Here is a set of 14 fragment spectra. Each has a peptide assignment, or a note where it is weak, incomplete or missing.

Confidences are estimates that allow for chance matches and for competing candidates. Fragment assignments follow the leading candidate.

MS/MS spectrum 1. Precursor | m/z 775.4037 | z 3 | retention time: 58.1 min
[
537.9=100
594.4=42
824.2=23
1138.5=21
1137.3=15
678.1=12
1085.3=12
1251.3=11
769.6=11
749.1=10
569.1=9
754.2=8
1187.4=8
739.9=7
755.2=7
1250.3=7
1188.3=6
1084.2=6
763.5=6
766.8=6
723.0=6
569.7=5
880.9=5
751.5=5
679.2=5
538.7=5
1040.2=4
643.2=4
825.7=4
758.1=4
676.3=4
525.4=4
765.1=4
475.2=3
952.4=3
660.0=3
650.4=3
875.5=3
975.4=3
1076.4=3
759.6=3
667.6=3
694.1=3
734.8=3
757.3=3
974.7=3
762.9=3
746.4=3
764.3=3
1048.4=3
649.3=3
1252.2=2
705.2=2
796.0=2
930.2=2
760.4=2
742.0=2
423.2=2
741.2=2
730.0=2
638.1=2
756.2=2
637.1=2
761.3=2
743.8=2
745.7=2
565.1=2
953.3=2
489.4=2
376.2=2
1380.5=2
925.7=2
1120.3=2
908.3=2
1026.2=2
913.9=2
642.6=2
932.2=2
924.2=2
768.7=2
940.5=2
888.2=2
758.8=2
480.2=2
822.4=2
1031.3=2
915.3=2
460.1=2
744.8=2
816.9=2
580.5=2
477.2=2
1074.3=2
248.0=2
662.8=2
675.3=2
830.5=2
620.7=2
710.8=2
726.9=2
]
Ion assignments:
* 565.1 = y5
* 678.1 = y6 +L
* 1040.2 = y9 +SC(+57.02)D
* 1137.3 = y10 +P
* 569.1 = y10++
* 1250.3 = y11 +I
* 537.9 = b5++
* 1187.4 = b6 +I
* 594.4 = b6++
* 824.2 = b10++
* 952.4 = b13++ +LSG
* 769.6 = prec-H2O+++
* 679.2 = y6 13C
* 1188.3 = b6 13C
Peptide matches:
1. (+229.16)-K(+229.16)EENDIPSC(+57.02)DLSGFVR	confident
Intensity explained: 46%; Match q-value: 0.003; Protein match: Teneurin-3 (Tenm3, Q9WTS6); Neutral mass: 2323.189 Da

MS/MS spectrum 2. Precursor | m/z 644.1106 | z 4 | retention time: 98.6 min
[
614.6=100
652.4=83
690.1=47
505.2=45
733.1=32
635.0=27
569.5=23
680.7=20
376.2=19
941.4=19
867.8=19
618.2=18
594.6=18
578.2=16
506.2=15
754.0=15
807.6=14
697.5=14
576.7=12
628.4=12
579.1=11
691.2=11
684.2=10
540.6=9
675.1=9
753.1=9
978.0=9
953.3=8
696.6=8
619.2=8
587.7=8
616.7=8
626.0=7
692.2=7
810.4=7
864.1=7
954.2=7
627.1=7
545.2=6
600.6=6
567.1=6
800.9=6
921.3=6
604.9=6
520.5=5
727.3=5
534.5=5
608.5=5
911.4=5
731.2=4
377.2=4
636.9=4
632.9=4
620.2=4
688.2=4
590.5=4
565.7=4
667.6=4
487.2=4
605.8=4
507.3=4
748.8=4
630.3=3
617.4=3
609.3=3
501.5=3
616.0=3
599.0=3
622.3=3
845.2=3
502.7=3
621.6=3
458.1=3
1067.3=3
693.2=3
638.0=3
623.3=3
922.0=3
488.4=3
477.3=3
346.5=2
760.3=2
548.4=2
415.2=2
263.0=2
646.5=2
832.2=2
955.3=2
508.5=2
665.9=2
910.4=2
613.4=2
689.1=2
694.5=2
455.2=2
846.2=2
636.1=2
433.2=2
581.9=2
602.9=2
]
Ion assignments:
* 376.2 = y1 +K(+229.16)
* 505.2 = y2 +E
* 618.2 = y3 +L
* 696.6 = y9++
* 753.1 = y10++ +L
* 540.6 = y11+++ +L
* 867.8 = y12++ +D
* 415.2 = b2 +(+229.16)-GQ
* 578.2 = b3 +Y
* 953.3 = b6 +LFD
* 807.6 = b11++
* 614.6 = b13+++ +LN
* 652.4 = b14+++ +L
* 690.1 = b15+++ +L
* 733.1 = b16+++ +E
* 941.4 = y6-NH3 or y13++
* 377.2 = y1 13C
* 506.2 = y2 13C
* 619.2 = y3 13C
* 954.2 = b6 13C
Peptide matches:
1. (+229.16)-GQYLFDLLC(+57.02)HHLNLLEK(+229.16) via the M+2 peak	probable
2. (+229.16)-GQYLFDLLC(+57.02)HHLN(+0.98)LLEK(+229.16) via the M+1 peak	unlikely
The 1 Da shift has two readings: isotope or deamidation.
Intensity explained: 52%; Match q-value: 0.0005; Protein match: FERM domain-containing protein 5 (Frmd5, Q6P5H6); Neutral mass: 2572.413 Da (M+2 peak)

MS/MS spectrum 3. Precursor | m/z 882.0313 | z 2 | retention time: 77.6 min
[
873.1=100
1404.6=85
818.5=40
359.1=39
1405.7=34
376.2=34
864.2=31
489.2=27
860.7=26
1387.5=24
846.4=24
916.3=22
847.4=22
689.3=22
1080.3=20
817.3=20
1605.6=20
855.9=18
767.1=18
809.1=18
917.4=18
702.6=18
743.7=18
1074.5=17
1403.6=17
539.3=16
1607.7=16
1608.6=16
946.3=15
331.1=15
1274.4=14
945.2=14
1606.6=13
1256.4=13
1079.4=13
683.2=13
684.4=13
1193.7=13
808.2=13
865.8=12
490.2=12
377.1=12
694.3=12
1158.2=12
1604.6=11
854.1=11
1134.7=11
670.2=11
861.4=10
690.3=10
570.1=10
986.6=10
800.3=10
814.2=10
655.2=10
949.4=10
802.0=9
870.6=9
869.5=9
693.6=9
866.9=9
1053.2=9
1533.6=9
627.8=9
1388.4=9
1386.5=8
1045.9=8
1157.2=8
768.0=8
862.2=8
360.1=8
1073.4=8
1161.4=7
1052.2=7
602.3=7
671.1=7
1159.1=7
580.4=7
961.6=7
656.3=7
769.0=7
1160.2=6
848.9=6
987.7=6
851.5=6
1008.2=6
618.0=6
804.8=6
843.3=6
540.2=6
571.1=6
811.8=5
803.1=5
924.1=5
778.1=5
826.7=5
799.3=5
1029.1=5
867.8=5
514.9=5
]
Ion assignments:
* 376.2 = y1 +K(+229.16)
* 489.2 = y2 +L
* 602.3 = y3 +I
* 689.3 = y4 +S
* 817.3 = y5 +Q
* 916.3 = y6 +V
* 1079.4 = y7 +Y
* 1403.6 = y10 +PNL
* 359.1 = b1 +(+229.16)-E
* 570.1 = b3 +PN
* 683.2 = b4 +L
* 846.4 = b5 +Y
* 945.2 = b6 +V
* 1073.4 = b7 +Q
* 799.3 = y5-H2O
* 1256.4 = b9-NH3
* 331.1 = a1
* 655.2 = a4
* 360.1 = b1 13C
* 377.1 = y1 13C
* 690.3 = y4 13C
Peptide matches:
1. (+229.16)-EPNLYVQSILK(+229.16) via the M+1 peak	probable
2. (+229.16)-EPN(+0.98)LYVQSILK(+229.16)	unlikely
The 1 Da shift has two readings: isotope or deamidation.
Intensity explained: 24%; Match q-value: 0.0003; Protein match: Ral GTPase-activating protein subunit beta (Ralgapb, Q8BQZ4); Neutral mass: 1762.048 Da (M+1 peak)

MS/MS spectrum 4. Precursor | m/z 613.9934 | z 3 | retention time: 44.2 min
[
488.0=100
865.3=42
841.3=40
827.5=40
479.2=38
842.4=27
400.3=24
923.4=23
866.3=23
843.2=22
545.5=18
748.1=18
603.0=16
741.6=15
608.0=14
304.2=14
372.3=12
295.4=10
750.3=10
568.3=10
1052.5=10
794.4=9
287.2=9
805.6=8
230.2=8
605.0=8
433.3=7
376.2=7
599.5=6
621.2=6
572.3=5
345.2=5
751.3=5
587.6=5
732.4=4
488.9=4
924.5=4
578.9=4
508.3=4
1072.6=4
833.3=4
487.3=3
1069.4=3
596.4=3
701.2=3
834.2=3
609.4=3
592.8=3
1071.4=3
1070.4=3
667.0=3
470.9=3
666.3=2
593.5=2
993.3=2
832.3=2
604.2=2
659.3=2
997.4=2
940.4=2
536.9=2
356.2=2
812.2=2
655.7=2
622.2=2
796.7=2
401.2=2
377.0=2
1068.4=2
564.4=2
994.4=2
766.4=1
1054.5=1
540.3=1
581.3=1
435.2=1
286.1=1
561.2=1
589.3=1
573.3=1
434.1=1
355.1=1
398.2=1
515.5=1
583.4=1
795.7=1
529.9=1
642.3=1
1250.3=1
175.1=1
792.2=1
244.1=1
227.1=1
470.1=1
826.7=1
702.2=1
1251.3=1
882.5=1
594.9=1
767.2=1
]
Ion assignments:
* 376.2 = y1 +K(+229.16)
* 295.4 = y3++ +GR
* 488.0 = y6++ +QQE
* 545.5 = y7++ +D
* 666.3 = y9++ +LE
* 748.1 = y10++ +Y
* 345.2 = b1 +(+229.16)-D
* 508.3 = b2 +Y
* 621.2 = b3 +L
* 750.3 = b4 +E
* 865.3 = b5 +D
* 433.3 = b5++
* 993.3 = b6 +Q
* 572.3 = y3-NH3
* 1072.6 = y7-NH3
* 479.2 = y6-H2O++ or y6-NH3++
* 608.0 = prec-H2O+++
* 573.3 = y3-NH3 13C
* 622.2 = b3 13C
* 751.3 = b4 13C
* 866.3 = b5 13C
* 994.4 = b6 13C
Peptide matches:
1. (+229.16)-DYLEDQQEGRK(+229.16) via the M+1 peak	confident
Intensity explained: 43%; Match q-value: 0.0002; Neutral mass: 1838.958 Da (M+1 peak)

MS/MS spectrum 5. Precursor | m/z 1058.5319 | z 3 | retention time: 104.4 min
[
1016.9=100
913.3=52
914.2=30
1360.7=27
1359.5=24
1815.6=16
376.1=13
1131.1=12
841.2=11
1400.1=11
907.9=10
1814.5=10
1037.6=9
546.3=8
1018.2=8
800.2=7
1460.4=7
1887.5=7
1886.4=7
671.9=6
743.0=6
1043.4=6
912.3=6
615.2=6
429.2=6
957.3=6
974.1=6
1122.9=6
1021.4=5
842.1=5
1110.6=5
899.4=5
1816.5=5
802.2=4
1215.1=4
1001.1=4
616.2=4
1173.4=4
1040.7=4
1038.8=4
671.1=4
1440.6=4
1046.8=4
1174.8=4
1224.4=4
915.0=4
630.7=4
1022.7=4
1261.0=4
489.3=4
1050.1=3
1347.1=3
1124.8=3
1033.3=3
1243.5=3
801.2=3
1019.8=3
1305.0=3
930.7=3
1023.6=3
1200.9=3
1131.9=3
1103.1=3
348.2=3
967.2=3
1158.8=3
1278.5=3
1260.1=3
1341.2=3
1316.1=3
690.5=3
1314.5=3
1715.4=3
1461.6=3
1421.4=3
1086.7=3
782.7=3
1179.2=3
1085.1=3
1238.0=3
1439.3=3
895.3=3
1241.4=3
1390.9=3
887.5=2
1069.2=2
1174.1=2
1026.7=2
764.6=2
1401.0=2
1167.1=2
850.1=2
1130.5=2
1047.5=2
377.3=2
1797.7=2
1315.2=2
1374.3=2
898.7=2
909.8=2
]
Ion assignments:
* 376.1 = y1 +K(+229.16)
* 489.3 = y2 +L
* 546.3 = y3 +G
* 841.2 = y6 +C(+47.98)GS
* 1460.4 = y11
* 1814.5 = y14 +PAW
* 907.9 = y14++
* 957.3 = y15++ +V
* 1131.1 = y18++ +PYS
* 429.2 = b2 +(+229.16)-QA
* 800.2 = b7
* 913.3 = b8 +I
* 1173.4 = b10 +PY
* 1359.5 = b12 +SV
* 895.3 = b8-H2O
* 377.3 = y1 13C
* 801.2 = b7 13C
* 842.1 = y6 13C
* 914.2 = b8 13C
* 1461.6 = y11 13C
Peptide matches:
1. (+229.16)-QASVGAGIPYSVPAWSC(+57.02)QMIC(+47.98)GSGLK(+229.16)	probable
Intensity explained: 34%; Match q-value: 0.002; Neutral mass: 3172.574 Da

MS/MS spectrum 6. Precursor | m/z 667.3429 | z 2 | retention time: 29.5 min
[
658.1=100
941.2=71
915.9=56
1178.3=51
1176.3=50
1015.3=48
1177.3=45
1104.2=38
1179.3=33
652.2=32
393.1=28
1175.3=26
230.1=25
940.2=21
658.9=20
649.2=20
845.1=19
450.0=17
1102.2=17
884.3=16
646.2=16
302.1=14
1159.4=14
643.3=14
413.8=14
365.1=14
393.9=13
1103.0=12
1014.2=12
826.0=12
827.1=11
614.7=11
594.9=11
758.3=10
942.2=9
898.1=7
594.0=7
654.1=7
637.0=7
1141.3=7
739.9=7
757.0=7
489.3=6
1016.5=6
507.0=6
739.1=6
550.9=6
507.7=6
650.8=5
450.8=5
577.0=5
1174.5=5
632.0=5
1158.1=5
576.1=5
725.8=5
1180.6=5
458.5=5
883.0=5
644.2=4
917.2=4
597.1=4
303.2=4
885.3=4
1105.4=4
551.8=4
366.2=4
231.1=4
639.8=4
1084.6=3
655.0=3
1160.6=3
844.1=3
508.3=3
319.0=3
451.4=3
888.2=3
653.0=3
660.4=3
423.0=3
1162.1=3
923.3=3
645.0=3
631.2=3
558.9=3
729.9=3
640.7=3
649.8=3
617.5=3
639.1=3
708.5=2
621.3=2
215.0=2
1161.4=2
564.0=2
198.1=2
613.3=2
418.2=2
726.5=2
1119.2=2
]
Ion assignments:
* 319.0 = y3 +SGR
* 418.2 = y4 +V
* 413.8 = y8++
* 940.2 = y10 +GG
* 393.1 = b1 +(+229.16)-Y
* 450.0 = b2 +G
* 507.0 = b3 +G
* 594.0 = b4 +S
* 1014.2 = b8
* 923.3 = y10-NH3
* 365.1 = a1
* 826.0 = y8 or b6-H2O
* 450.8 = b2 13C
Peptide matches:
1. (+229.16)-YGGSYSAVSGR via the M+1 peak	confident
Intensity explained: 12%; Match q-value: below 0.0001; Protein match: Calcium-activated potassium channel subunit alpha-1 (Kcnma1, Q08460); Neutral mass: 1332.671 Da (M+1 peak)

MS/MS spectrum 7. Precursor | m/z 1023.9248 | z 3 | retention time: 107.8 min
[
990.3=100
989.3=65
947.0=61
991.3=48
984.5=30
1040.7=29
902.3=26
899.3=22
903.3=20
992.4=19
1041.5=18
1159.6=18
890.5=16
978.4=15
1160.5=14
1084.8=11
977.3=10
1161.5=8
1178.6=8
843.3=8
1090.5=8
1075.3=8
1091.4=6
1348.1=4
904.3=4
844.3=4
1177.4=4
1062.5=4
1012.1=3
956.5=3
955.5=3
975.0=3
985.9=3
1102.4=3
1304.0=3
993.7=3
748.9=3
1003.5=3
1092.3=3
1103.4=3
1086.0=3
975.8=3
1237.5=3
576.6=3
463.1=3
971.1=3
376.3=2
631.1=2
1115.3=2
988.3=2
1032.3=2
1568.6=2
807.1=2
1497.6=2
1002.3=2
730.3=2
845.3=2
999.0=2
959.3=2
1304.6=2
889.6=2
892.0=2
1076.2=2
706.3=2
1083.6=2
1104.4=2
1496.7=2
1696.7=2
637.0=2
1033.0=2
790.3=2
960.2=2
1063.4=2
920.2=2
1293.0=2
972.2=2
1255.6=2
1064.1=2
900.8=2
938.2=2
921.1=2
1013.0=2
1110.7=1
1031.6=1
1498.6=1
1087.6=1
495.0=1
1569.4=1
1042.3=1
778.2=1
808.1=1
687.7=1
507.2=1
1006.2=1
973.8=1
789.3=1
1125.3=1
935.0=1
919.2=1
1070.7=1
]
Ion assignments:
* 376.3 = y1 +K(+229.16)
* 463.1 = y2 +S
* 902.3 = y6
* 989.3 = y7 +S
* 1102.4 = y8 +I
* 1159.6 = y9 +G
* 631.1 = b3 +(+229.16)-C(+57.02)LQ
* 730.3 = b4 +V
* 990.3 = b6 +LF
* 899.3 = b14++
* 955.5 = b15++ +L
* 984.5 = b16++ +G
* 1040.7 = b17++ +I
* 1237.5 = b9-H2O
* 975.0 = b16-H2O++
* 843.3 = b5 or y14++
* 890.5 = b14-NH3++ or b14-H2O++
* 947.0 = b15-H2O++ or b15-NH3++
* 903.3 = y6 13C
* 991.3 = b6 13C
* 1160.5 = y9 13C
Peptide matches:
1. (+229.16)-C(+57.02)LQVLFPPAQIAQTLGISPTQLSK(+229.16) via the M+1 peak	probable
Intensity explained: 65%; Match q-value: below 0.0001; Protein match: Conserved oligomeric Golgi complex subunit 8 (Cog8, Q9JJA2); Neutral mass: 3068.753 Da (M+1 peak)

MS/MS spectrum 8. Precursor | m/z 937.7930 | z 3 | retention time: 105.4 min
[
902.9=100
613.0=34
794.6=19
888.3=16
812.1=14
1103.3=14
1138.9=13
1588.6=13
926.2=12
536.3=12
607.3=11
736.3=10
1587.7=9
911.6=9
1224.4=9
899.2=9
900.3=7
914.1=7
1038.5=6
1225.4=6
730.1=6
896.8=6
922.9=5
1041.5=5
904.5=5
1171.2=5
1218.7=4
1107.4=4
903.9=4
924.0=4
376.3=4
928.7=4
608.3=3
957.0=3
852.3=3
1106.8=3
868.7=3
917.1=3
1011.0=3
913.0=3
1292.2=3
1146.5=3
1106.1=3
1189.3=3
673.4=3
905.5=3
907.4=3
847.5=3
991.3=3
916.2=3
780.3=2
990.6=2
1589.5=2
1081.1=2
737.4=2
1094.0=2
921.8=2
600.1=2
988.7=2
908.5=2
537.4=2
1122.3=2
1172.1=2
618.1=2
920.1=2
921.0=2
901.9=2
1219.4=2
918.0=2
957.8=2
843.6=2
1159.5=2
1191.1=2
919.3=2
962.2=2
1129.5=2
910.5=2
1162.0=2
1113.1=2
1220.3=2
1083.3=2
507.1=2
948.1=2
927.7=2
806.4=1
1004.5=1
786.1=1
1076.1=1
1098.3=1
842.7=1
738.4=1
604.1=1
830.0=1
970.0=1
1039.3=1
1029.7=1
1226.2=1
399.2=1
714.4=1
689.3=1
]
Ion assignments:
* 376.3 = y1 +K(+229.16)
* 536.3 = y2 +C(+57.02)
* 607.3 = y3 +A
* 736.3 = y4 +E
* 899.2 = y5 +Y
* 1224.4 = y8 +PDL
* 613.0 = y8++
* 812.1 = y11++ +RLE
* 868.7 = y12++ +I
* 926.2 = y13++ +D
* 990.6 = y14++ +E
* 1106.8 = y16++ +MT
* 1171.2 = y17++ +E
* 1292.2 = y19++ +EL
* 600.1 = b5
* 1189.3 = b10
* 673.4 = b11++ +R
* 730.1 = b12++ +L
* 1587.7 = b13 +E
* 794.6 = b13++
* 957.0 = b16++ +PDL
* 1038.5 = b17++ +Y
* 1103.3 = b18++ +E
* 1138.9 = b19++ +A
* 537.4 = y2 13C
* 608.3 = y3 13C
* 737.4 = y4 13C
* 1225.4 = y8 13C
Peptide matches:
1. VEELEMTEDIRLEPDLYEAC(+57.02)K(+229.16)	confident
Intensity explained: 42%; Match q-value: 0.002; Protein match: Golgi apparatus protein 1 (Glg1, Q61543); Neutral mass: 2810.357 Da

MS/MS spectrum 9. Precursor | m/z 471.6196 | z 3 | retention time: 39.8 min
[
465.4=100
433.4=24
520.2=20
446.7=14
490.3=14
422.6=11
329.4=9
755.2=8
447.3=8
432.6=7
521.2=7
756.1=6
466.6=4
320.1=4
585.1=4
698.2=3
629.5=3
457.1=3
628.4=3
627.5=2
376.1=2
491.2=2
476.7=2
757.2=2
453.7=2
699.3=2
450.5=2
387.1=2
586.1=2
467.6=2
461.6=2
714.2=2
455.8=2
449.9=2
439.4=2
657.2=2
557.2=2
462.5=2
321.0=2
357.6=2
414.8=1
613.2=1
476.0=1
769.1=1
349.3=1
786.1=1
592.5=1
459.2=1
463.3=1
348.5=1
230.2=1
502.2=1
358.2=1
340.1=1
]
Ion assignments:
* 376.1 = y1 +K(+229.16)
* 520.2 = y3 +SG
* 329.4 = y4++ +H
* 457.1 = b2 +(+229.16)-NI
* 585.1 = b3 +Q
* 698.2 = b4 +L
* 755.2 = b5 +G
* 446.7 = b6++ +H
* 490.3 = b7++ +S
* 320.1 = y4-H2O++
* 465.4 = prec-H2O+++
* 521.2 = y3 13C
* 586.1 = b3 13C
Peptide matches:
1. (+229.16)-NIQLGHSGK(+229.16) via the M+1 peak	confident
Intensity explained: 62%; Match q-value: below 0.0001; Protein match: Contactin-6 (Cntn6, Q9JMB8); Neutral mass: 1411.837 Da (M+1 peak)

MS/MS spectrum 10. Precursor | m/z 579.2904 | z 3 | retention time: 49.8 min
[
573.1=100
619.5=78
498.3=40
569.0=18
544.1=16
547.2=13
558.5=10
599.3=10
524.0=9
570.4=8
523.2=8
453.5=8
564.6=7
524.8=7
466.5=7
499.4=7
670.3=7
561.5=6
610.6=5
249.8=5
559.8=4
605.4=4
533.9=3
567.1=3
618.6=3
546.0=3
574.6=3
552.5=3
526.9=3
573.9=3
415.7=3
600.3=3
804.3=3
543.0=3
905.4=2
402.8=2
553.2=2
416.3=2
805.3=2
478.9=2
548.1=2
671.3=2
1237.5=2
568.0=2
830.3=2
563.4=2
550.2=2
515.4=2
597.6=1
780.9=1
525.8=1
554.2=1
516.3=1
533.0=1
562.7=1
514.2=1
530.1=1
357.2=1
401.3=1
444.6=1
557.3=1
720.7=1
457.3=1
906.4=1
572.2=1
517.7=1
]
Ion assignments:
* 498.3 = y4
* 249.8 = y4++
* 599.3 = y5 +T
* 670.3 = y6 +A
* 415.7 = y7++ +C(+57.02)
* 416.3 = b2 +(+229.16)-VS
* 804.3 = b6
* 905.4 = b7 +T
* 453.5 = b7++
* 569.0 = b9++ +C(+57.02)A
* 619.5 = b10++ +T
* 559.8 = b9-H2O++
* 499.4 = y4 13C
* 600.3 = y5 13C
* 671.3 = y6 13C
* 906.4 = b7 13C
Peptide matches:
1. (+229.16)-VSSSDVTC(+57.02)ATPPER via the M+1 peak	confident
Intensity explained: 41%; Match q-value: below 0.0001; Protein match: Reticulon-4 receptor-like 2 (Rtn4rl2, Q7M6Z0); Neutral mass: 1734.849 Da (M+1 peak)

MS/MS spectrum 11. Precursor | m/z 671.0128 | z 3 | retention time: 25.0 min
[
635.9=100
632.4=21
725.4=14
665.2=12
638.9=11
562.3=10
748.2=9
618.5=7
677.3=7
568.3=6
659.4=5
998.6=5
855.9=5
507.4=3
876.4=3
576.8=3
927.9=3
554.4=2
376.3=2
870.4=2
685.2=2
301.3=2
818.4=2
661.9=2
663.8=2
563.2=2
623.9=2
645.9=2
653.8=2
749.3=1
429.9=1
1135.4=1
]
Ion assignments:
* 562.3 = y3 +GEK(+229.16)
* 677.3 = y4 +N(+0.98)
* 748.2 = y5 +A
* 876.4 = y6 +Q
* 507.4 = y7++ +H
* 855.9 = y14++
* 870.4 = b7
* 998.6 = b8 +Q
* 568.3 = b9++ +H
* 632.4 = b10++ +Q
* 725.4 = b12++ +AN(+0.98)
* 665.2 = prec-H2O+++
* 563.2 = y3 13C
* 749.3 = y5 13C
Peptide matches:
1. (+229.16)-APGTEGQQHQAN(+0.98)GEK(+229.16)	confident
Intensity explained: 40%; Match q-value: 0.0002; Protein match: Protein lifeguard 2 (Faim2, Q8K097); Neutral mass: 2010.017 Da

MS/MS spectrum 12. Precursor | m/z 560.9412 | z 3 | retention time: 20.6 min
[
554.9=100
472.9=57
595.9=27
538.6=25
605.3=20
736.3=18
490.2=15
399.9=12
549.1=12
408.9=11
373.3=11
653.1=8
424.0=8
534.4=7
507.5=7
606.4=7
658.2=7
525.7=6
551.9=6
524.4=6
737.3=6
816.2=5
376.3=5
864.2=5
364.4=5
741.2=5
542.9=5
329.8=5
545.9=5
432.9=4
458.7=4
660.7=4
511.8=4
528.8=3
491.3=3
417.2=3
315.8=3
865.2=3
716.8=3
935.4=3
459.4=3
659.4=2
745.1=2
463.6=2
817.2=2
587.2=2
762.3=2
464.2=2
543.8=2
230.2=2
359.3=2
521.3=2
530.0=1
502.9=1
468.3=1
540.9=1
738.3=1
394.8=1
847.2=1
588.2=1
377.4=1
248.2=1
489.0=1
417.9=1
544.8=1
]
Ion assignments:
* 376.3 = y1 +K(+229.16)
* 490.2 = y2 +N
* 605.3 = y3 +D
* 736.3 = y4 +M
* 432.9 = y5++ +Q
* 935.4 = y6 +A
* 511.8 = y7++ +S
* 658.2 = b3 +(+229.16)-MC(+57.02)H
* 745.1 = b4 +S
* 373.3 = b4++
* 816.2 = b5 +A
* 408.9 = b5++
* 472.9 = b6++ +Q
* 538.6 = b7++ +M
* 595.9 = b8++ +D
* 399.9 = b5-H2O++
* 554.9 = prec-H2O+++
* 377.4 = y1 13C
* 491.3 = y2 13C
* 606.4 = y3 13C
* 737.3 = y4 13C
* 817.2 = b5 13C
Peptide matches:
1. (+229.16)-MC(+57.02)HSAQMDNK(+229.16) via the M+1 peak	confident
Intensity explained: 70%; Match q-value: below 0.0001; Protein match: Nuclear receptor coactivator 7 (Ncoa7, Q6DFV7); Neutral mass: 1679.802 Da (M+1 peak)

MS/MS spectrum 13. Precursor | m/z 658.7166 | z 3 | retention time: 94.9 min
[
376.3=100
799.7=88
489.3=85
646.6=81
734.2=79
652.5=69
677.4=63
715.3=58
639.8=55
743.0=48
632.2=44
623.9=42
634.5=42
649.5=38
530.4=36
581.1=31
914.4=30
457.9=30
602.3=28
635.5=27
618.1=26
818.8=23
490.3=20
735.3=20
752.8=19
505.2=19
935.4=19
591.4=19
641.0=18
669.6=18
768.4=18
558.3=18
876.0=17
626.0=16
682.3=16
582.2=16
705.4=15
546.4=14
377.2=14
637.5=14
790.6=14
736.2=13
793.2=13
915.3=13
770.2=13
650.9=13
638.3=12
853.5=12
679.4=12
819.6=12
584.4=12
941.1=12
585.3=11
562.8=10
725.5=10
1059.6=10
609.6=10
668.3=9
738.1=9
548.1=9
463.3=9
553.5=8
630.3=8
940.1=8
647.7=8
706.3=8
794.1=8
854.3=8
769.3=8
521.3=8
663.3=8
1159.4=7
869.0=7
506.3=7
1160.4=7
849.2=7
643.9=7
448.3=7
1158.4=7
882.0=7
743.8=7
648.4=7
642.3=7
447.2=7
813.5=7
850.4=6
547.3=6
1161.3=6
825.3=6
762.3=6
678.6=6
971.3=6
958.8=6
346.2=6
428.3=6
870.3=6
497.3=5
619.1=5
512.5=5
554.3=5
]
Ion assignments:
* 376.3 = y1 +K(+229.16)
* 489.3 = y2 +L
* 618.1 = y3 +E
* 705.4 = y4 +S
* 1059.6 = y8
* 530.4 = y8++
* 581.1 = y9++ +T
* 813.5 = b5
* 914.4 = b6 +T
* 562.8 = b8++ +PL
* 591.4 = b9++ +G
* 743.0 = b12++ +SSE
* 799.7 = b13++ +L
* 682.3 = b4-NH3
* 652.5 = prec-H2O+++
* 377.2 = y1 13C
* 490.3 = y2 13C
* 619.1 = y3 13C
* 706.3 = y4 13C
* 915.3 = b6 13C
Peptide matches:
1. (+229.16)-EIINNTPLGSSELK(+229.16) via the M+1 peak	confident
Intensity explained: 34%; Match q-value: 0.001; Protein match: IQ calmodulin-binding motif-containing protein 1 (Iqcb1, Q8BP00); Neutral mass: 1973.128 Da (M+1 peak)

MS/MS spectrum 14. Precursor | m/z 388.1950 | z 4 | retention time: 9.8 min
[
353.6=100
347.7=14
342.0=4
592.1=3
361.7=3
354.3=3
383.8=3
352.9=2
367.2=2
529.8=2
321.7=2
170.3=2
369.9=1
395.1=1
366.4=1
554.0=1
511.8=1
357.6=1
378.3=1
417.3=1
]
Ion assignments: no ion series assigned
Peptide matches: no reliable match
Neutral mass: 1548.751 Da

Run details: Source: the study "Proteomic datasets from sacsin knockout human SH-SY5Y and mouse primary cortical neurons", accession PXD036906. Source species: Mus musculus. Proteins were digested with trypsin. Fragmentation mode: CID. Fragment m/z values are accurate only to about 0.5.